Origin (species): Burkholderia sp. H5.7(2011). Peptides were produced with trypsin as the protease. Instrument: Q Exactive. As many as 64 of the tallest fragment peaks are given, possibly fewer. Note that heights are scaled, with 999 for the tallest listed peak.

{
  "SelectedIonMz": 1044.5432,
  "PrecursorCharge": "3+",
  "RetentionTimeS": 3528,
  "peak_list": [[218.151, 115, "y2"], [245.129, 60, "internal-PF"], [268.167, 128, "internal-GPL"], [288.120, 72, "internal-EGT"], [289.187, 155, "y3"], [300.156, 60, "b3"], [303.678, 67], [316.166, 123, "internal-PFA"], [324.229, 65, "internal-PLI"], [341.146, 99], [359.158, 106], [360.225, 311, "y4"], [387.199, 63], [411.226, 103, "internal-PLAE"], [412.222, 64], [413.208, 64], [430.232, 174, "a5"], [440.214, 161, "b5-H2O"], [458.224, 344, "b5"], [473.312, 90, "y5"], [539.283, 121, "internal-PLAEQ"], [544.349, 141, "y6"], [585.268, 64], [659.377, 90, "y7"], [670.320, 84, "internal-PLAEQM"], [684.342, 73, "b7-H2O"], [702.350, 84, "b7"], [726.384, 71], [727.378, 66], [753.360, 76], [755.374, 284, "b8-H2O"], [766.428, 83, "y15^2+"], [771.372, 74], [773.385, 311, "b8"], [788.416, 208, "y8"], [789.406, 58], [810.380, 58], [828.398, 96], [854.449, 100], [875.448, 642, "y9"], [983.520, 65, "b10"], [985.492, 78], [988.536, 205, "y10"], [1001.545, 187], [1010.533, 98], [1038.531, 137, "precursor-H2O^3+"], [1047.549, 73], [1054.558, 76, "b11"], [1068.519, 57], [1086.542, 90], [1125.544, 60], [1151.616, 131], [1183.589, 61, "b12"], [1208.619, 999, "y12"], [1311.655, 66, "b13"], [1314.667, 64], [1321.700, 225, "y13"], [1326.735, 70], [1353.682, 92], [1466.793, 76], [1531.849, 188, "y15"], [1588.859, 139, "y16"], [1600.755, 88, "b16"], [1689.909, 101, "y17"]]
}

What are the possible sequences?
* AVEGTPFAPLAEQMTGPLIYGISEDAIAAAK	0.98

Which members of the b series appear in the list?
b3, b5, b7, b8, b10, b11, b12, b13 and b16.

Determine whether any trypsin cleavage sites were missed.
No.

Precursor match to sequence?
The theoretical m/z is 1044.5372, which gives an error of +5.8 ppm.

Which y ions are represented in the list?
y2, y3, y4, y5, y6, y7, y8, y9, y10, y12, y13, y15, y16 and y17.